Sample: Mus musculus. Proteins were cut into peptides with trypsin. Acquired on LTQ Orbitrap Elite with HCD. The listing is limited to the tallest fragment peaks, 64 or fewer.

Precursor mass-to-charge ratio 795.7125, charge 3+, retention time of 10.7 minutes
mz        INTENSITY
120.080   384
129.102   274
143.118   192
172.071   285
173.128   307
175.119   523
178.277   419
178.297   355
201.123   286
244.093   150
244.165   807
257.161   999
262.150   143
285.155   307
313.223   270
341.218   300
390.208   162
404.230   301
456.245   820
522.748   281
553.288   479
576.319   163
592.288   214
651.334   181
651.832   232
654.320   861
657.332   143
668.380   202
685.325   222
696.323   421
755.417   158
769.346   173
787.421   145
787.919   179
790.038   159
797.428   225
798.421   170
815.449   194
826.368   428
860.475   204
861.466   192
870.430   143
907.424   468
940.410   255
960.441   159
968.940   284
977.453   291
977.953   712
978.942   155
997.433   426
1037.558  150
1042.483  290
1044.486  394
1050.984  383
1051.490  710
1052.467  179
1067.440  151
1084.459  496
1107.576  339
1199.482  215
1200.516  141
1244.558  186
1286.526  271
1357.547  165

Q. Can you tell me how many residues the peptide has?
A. 24 residues.

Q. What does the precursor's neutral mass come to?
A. 2384.116 Da, calculated as (m/z − 1.00728) × 3.

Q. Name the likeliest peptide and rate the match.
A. GGGLFGSRKPAASDSGNGDTYQSR, almost certain

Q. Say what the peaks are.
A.
m/z 257.161: a4
m/z 654.320: y5
m/z 1051.490: y20++ M+1
m/z 175.119: y1
m/z 1084.459: y10
m/z 826.368: y7
m/z 997.433: y9
m/z 120.080: F immonium
m/z 1050.984: y20++
m/z 285.155: b4
m/z 977.453: y19++
m/z 1042.483: y20-NH3++
m/z 172.071: b3
m/z 968.940: y19-NH3++
m/z 1286.526: y12
m/z 940.410: y8
m/z 651.832: b14++ M+1
m/z 1199.482: y11
m/z 860.475: b9
m/z 651.334: b14++
m/z 769.346: y6
m/z 1357.547: y13
m/z 390.208: y3
m/z 790.038: precursor-NH3+++
m/z 1067.440: y10-NH3
m/z 262.150: y2
Likely also present: TVFAEHISDEC(cam)KR/2 at m/z 796.38, with b2 201.123, y4 592.288, b6 685.325, y7 907.424, y8 1044.486